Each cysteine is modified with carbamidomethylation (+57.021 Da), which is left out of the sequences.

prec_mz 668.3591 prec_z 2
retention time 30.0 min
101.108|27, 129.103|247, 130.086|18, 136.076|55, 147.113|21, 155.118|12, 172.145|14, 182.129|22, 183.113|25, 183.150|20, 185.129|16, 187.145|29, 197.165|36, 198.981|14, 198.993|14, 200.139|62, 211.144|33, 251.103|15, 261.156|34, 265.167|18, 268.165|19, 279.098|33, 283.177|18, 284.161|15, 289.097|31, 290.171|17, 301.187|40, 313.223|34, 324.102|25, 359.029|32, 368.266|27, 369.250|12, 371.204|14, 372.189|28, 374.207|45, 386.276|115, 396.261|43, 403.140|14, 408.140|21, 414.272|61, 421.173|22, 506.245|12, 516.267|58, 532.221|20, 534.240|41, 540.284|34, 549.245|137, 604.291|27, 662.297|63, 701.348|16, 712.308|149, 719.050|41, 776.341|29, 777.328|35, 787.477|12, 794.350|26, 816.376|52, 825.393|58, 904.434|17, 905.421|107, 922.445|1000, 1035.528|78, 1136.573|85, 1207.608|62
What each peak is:
147.113	y1
261.156	y2
549.245	y4
712.308	y5
825.393	y6
922.445	y7
1035.528	y8
1136.573	y9
1207.608	y10
200.139	b2
301.187	b3
414.272	b4
787.477	b7
129.103	y1-H2O
130.086	y1-NH3
371.204	y3-H2O
372.189	y3-NH3
532.221	y4-NH3
905.421	y7-NH3
182.129	b2-H2O
183.113	b2-NH3
283.177	b3-H2O
284.161	b3-NH3
396.261	b4-H2O
101.108	a1
172.145	a2
386.276	a4
183.150	internal IP-CO
211.144	internal IP
289.097	internal CQ
324.102	internal YC
374.207	internal PLY
403.140	internal CQN
534.240	internal PLYC
662.297	internal PLYCQ
776.341	internal PLYCQN
136.076	imm Y
Possible identities:
1) KATIPLYCQNK - very strong, 99%
Modifications: only the fixed ones; Monoisotopic mass: 1334.7017 Da; Mass error: +1.5 ppm; Matched intensity: 81%; Bonds covered: 9 of 10; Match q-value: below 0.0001; Measured neutral mass: 1334.704 Da; Residues whose order the peaks leave open: C8-Q9

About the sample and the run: Enzymatic digestion was performed using trypsin. The instrument was Q Exactive.